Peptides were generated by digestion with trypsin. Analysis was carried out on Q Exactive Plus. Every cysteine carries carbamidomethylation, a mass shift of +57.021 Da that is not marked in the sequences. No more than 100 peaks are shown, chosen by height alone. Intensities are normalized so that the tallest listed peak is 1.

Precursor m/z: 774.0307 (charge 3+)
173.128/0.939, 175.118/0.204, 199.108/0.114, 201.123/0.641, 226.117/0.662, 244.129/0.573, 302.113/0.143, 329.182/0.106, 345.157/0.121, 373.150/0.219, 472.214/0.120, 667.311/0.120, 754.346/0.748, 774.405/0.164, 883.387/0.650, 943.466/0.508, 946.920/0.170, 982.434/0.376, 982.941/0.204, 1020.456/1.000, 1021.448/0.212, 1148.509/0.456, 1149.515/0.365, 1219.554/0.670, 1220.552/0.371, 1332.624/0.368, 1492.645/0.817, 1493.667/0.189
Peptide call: GVSLADWVCLAQHESNYNTR (99%)
Modified residues: only the fixed ones | Calculated mass: 2319.0702 Da | Error: +0.0 ppm | Explained intensity: 88% | Measured neutral mass: 2319.070 Da | Termini: one end was not made by the enzyme
Peak annotations: y1 175.12; y5 667.31; y6 754.35; y7 883.39; y8 1020.46; y9 1148.51; y10 1219.55; y11 1332.62; y12 1492.65; y15^2 946.92; y16^2 982.43; b3 244.13; b3-H2O 226.12; internal SL-CO 173.13; internal SL 201.12; internal DW 302.11; internal CLA 345.16; internal ADW 373.15; internal ADWV 472.21; y16^2+i 982.94; y9+i 1149.52; y10+i 1220.55